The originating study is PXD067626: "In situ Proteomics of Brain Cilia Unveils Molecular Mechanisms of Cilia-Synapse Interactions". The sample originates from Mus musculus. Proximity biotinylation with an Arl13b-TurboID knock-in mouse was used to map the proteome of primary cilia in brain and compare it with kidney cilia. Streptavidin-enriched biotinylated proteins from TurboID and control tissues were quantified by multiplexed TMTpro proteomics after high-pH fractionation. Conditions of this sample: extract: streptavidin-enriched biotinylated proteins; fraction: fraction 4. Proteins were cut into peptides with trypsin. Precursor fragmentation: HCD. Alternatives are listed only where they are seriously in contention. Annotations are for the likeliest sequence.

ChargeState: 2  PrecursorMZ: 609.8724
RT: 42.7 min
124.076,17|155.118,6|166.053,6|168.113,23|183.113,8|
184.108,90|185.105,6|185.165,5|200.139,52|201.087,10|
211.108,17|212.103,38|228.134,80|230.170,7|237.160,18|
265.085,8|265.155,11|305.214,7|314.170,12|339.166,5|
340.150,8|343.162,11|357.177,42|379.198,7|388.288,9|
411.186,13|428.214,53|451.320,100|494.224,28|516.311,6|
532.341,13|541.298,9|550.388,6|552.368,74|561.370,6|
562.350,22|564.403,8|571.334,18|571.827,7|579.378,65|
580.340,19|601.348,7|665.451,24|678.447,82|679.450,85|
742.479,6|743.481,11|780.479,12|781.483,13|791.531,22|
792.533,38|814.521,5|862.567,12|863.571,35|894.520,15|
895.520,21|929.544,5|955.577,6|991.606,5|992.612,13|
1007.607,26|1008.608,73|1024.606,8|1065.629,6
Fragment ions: 451.320: y1 +K(tmtpro); 579.378: y2 +Q; 678.447: y3 +V; 791.531: y4 +I; 862.567: y5 +A; 991.606: y6 +E; 228.134: b2 +NL; 357.177: b3 +E; 428.214: b4 +A; 541.298: b5 +I; 561.370: y2-18; 562.350: y2-17; 211.108: b2-17; 339.166: b3-18; 340.150: b3-17; 411.186: b4-17; 200.139: a2; 201.087: int. EA; 314.170: int. LEA; 305.214: intact tag
Likeliest peptide: NLEAIVQK(tmtpro) [0.99]
Modified residues: a TMTpro tag on K8
Formula: C48[13C]7H96N12[15N]2O16
Monoisotopic mass: 1217.7304 Da
Matched intensity: 42%
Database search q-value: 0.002
Protein match: NADP-dependent malic enzyme (Me1, P06801)
Protein's organism: Mus musculus
Observed mass: 1217.730 Da